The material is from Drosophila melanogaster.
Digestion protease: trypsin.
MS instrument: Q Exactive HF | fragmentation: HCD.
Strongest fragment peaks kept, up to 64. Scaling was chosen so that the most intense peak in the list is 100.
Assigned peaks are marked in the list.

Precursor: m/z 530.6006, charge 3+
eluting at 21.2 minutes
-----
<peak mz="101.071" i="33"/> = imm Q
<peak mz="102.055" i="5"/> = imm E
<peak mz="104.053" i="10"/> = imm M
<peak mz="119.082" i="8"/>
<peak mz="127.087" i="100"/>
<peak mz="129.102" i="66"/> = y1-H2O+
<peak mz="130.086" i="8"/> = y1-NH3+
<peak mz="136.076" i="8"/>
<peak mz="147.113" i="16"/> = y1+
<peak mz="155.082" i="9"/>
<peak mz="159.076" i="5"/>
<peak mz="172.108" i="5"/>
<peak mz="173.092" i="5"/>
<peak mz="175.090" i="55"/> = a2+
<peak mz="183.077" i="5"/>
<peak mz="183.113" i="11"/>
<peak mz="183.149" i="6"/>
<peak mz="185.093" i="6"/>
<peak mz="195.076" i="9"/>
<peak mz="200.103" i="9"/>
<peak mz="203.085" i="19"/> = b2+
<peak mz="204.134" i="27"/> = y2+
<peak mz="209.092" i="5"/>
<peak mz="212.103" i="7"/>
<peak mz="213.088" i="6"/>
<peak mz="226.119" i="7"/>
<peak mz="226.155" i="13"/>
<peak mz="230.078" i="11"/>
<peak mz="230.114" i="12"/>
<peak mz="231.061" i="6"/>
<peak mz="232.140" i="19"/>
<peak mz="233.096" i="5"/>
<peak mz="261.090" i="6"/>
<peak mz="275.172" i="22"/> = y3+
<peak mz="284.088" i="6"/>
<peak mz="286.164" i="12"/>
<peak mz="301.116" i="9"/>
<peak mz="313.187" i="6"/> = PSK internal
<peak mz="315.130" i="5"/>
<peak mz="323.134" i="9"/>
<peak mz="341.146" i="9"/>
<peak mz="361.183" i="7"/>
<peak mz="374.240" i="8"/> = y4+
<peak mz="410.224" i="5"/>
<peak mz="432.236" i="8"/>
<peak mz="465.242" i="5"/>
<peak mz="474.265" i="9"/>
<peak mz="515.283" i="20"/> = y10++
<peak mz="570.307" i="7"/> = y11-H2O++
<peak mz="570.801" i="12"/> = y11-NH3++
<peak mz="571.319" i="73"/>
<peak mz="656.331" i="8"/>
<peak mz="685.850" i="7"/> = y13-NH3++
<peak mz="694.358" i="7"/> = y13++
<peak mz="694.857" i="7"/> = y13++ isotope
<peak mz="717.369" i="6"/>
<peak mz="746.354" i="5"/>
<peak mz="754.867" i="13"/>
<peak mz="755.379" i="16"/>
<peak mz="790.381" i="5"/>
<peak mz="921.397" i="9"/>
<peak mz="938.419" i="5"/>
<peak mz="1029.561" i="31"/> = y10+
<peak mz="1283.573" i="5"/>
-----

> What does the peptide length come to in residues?
Length: 15 residues.

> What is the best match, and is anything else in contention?
AMETQPSKEDVVAGK, 99%